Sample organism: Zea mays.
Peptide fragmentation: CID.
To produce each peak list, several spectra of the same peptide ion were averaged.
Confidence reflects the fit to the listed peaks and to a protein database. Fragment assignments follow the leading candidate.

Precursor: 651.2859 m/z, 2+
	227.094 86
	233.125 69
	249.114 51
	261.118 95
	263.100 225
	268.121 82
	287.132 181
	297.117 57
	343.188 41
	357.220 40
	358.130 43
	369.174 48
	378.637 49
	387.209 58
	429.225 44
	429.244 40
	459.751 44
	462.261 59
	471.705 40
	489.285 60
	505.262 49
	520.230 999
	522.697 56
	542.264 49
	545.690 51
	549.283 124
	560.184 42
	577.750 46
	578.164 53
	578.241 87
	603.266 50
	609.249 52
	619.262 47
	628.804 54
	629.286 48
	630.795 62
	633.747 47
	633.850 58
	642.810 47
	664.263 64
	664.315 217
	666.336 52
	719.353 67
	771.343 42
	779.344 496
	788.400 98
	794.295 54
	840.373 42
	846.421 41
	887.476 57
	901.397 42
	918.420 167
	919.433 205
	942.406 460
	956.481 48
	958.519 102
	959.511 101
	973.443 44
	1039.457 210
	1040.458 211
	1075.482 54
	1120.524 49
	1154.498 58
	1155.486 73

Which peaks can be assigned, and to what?
y4 462.261
y5 549.283
y6 664.315
y7 779.344
y8 942.406
y8^2 471.705
y9 1039.457
y9^2 520.230
y10 1154.498
y10^2 577.750
b2 263.100
internal PY-CO 233.125
internal PY 261.118
y9 13C 1040.458
y10 13C 1155.486

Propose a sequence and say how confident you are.
FDPYDDSVSTR 0.99

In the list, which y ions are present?
y4, y5, y6, y7, y8, y9 and y10.

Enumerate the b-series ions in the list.
b2.